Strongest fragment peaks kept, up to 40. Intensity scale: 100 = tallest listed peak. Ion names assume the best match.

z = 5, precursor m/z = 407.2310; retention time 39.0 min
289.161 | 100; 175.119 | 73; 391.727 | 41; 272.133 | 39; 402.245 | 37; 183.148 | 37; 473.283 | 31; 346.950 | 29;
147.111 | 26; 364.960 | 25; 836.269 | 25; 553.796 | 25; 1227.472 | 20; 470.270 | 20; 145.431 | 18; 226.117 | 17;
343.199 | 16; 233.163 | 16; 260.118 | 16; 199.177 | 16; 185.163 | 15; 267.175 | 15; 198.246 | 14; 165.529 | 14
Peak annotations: [(175.12, "y1"), (289.16, "y2"), (402.25, "y3"), (473.28, "y4"), (553.80, "b10²⁺"), (272.13, "y2-NH3"), (226.12, "internal PQ")]
Peptide: KPDAKPQPPFKPIDALNR 90%
Modified residues: none | Chemical formula: C93H150N26O25 | Calculated mass: 2031.1265 Da | Error: -3.9 ppm | Backbone bonds with an ion: 5 of 17 | From protein: Uncharacterized protein (NITMOv2_0736, A0A0K2G984) | Measured neutral mass: 2031.119 Da

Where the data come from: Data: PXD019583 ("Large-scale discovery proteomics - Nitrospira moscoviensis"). organism=Nitrospira moscoviensis. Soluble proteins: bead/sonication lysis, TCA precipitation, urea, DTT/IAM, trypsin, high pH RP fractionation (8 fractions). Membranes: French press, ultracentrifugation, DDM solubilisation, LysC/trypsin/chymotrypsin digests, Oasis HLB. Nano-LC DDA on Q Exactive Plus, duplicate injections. Recorded for this sample: run type: fraction series; strain: M-1; genome: NZ_CP011801.1; material: cells; medium: NOB mineral salts medium with nitrite; setting: membrane bioreactor, steady state; extract: soluble protein fraction, high pH reversed-phase fractionated; fraction: high pH fraction 6. Proteins were subjected to digestion with trypsin.